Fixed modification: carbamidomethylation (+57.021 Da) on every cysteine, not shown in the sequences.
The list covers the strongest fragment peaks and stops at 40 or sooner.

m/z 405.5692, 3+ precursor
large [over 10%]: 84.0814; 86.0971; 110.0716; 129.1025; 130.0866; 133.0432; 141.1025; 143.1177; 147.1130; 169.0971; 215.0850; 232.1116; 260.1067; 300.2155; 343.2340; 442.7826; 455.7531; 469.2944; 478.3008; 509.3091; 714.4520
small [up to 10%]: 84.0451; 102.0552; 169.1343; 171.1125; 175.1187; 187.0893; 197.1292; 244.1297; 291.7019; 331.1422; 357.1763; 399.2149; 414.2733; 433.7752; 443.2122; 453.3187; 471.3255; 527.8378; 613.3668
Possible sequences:
1) CVAGLDKKPVK | 0.99
Modifications: only the fixed ones
Molecular formula: C53H95N15O15S
Intensity explained: 80%
Bond coverage: 9 of 10
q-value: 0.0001
Observed mass: 1213.686 Da
Annotation: 84.0814: imm. K-NH3, 86.0971: imm. L/I, 129.1025: y1-H2O, 130.0866: y1-NH3, 133.0432: a1, 143.1177: int VA-CO, 147.1130: y1, 169.1343: int PV-CO, 171.1125: int VA, 197.1292: int PV, 232.1116: a2, 244.1297: int DK, 260.1067: b2, 291.7019: y5-NH3^2+, 300.2155: y5^2+, 331.1422: b3, 343.2340: y3, 357.1763: int AGLD, 414.2733: y7^2+, 433.7752: y8-H2O^2+, 442.7826: y8^2+, 453.3187: y4-H2O, 469.2944: y9-H2O^2+, 471.3255: y4, 478.3008: y9^2+, 527.8378: y10^2+, 714.4520: y6

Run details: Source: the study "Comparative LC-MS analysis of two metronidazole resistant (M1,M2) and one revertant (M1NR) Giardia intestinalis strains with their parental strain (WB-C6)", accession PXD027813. Material from Giardia lamblia ATCC 50803 was analysed. Recorded for this sample: material: trophozoite cells; medium: TYI-S-33; strain: WB-C6; genotype: parental, metronidazole sensitive. Enzymatic digestion was performed using trypsin. The mass spectrometer used was Q Exactive Plus, with HCD as the fragmentation method.